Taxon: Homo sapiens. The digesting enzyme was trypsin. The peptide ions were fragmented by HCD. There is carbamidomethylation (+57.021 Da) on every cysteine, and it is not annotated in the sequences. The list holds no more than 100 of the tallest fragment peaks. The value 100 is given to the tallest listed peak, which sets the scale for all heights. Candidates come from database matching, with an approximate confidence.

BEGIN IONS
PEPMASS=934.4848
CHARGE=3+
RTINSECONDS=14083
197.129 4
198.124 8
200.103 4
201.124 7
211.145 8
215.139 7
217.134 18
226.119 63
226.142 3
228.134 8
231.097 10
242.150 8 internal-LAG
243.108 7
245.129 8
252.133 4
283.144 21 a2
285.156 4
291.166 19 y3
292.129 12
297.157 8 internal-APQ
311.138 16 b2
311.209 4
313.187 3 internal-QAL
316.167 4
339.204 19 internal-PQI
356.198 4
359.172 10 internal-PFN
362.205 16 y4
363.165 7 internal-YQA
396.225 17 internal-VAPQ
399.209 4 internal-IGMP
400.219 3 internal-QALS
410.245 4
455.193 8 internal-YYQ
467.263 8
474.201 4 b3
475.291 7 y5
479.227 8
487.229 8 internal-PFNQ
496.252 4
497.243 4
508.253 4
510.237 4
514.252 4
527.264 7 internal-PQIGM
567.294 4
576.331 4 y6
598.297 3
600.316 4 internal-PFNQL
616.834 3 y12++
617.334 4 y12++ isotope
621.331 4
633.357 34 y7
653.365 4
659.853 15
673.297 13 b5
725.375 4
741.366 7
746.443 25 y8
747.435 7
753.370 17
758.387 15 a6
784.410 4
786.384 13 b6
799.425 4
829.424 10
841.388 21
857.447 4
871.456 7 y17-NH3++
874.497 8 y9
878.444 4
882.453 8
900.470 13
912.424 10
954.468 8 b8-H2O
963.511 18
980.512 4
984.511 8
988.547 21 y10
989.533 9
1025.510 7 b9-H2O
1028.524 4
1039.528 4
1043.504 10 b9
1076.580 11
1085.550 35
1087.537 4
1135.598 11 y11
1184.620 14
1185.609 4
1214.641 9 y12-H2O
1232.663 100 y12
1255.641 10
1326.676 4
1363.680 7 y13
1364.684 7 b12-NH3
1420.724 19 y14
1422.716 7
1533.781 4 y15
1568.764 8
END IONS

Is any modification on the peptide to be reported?
No modifications to list.

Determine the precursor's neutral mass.
(m/z − 1.00728) × 3 = 2800.433 Da.

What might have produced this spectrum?
FYYQALSVAPQIGMPFNQLGTLAGSK (prob. 0.99)